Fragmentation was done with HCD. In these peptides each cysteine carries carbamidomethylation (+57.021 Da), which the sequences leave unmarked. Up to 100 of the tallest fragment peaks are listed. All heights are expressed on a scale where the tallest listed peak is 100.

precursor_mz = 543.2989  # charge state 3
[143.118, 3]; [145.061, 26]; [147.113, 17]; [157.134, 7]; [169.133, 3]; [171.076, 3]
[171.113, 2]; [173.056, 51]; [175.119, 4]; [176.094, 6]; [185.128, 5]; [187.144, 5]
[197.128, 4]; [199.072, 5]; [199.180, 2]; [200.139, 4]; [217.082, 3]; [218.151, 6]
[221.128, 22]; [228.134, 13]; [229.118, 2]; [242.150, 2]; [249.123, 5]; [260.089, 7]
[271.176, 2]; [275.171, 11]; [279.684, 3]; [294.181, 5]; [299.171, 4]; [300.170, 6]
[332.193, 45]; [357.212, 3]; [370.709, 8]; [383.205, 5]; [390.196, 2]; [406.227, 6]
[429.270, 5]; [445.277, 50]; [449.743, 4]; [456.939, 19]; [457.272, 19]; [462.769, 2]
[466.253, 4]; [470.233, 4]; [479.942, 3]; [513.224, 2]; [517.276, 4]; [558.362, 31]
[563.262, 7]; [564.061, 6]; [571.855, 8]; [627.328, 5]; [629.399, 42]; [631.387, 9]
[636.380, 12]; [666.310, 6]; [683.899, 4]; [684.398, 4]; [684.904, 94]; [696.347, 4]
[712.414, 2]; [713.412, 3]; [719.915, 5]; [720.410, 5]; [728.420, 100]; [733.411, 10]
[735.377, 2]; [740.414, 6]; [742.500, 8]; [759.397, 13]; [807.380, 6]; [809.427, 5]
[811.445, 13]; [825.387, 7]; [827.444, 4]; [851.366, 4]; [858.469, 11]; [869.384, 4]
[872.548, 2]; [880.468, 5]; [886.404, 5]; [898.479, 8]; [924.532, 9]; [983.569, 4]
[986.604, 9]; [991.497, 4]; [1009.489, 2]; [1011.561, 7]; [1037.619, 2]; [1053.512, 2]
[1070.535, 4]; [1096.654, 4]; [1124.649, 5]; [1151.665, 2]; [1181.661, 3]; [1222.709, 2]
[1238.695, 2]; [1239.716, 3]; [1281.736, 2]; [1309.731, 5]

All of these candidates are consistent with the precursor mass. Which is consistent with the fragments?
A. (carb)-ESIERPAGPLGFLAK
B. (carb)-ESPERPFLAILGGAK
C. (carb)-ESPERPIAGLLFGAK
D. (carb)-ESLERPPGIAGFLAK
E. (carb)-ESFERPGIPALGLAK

B, that is, (carb)-ESPERPFLAILGGAK.

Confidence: 99%
Labelled peaks:
ion	m/z
internal LG-CO	143.12
a(1)	145.06
y(1)	147.11
internal LA-CO	157.13
internal LG	171.11
b(1)	173.06
internal LA	185.13
y(2)-H2O	200.14
y(2)	218.15
internal LGG	228.13
b(2)	260.09
y(3)	275.17
y(6)^2	279.68
internal LGGA	299.17
y(4)	332.19
internal PER	383.21
y(5)	445.28
y(13)^3	456.94
y(13)^3 isotope	457.27
internal SPER	470.23
y(6)	558.36
y(11)^2	571.86
internal PERPF	627.33
y(7)	629.40
y(12)^2	636.38
y(13)^2	684.90
y(14)^2	728.42
internal PERPFL	740.41
b(7)-NH3	869.38
b(7)	886.40
y(10)	986.60
b(9)	1070.54